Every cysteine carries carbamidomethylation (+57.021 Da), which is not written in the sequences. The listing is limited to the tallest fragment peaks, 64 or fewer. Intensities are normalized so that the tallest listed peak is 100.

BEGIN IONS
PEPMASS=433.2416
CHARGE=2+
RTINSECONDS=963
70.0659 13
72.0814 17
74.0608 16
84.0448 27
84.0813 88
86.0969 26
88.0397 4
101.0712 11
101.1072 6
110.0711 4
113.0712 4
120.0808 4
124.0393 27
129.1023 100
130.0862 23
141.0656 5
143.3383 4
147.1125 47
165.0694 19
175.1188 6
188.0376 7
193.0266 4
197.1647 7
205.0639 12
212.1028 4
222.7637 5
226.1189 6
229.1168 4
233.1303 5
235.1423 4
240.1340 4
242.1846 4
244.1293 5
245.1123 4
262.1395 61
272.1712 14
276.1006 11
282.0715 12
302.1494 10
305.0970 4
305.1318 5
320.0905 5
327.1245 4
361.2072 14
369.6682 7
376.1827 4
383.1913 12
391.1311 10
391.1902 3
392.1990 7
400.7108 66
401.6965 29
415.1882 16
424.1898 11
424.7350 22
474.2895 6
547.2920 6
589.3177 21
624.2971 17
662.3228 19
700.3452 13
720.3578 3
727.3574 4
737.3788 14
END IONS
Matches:
1. KLTFNDK (90%)
2. KLAQYDK (5%)
Formula: C39H64N10O12 | Calculated monoisotopic mass: 864.4705 Da | Intensity explained: 45% | Cleavages seen: 5 of 6 | Order taken from the database: T3-F4
Peak annotations for the leading candidate:
y1 147.1125
y2 262.1395
y3 376.1827
y5 624.2971
y6 737.3788
b2 242.1846
y1-H2O 129.1023
y1-NH3 130.0862
y2-H2O 244.1293
y2-NH3 245.1123
y6-NH3 720.3578
a1 101.1072
imm. T 74.0608
imm. K-NH3 84.0813
imm. L/I 86.0969
imm. D 88.0397
imm. F 120.0808

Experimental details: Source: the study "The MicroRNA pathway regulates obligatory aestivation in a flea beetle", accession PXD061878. This one is from Psylliodes chrysocephalus. The sample: material: whole body, adult females (pool of 4). Enzyme: trypsin. Fragmentation: HCD; instrument: Q Exactive.